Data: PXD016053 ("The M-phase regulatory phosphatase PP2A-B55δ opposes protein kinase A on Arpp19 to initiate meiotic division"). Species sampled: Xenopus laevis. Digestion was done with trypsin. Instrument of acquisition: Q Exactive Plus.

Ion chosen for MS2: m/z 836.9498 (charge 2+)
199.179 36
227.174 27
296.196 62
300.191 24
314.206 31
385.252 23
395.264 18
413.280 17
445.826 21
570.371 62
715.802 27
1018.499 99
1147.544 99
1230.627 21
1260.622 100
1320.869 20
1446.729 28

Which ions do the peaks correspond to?
385.252 y3 | 570.371 y5 | 1018.499 y9 | 1147.544 y10 | 1260.622 y11 | 1446.729 y13 | 227.174 b2 | 314.206 b3 | 413.280 b4 | 296.196 b3-H2O | 395.264 b4-H2O | 199.179 a2 | 300.191 int. LSV

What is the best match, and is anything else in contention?
LLSVIESMDN(deam)GKPIR
Estimated probability: 0.98

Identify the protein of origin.
Aldehyde dehydrogenase domain-containing protein (XELAEV_18037826mg, A0A974CDA3), residues 164 to 178 (shared; other genes: 3).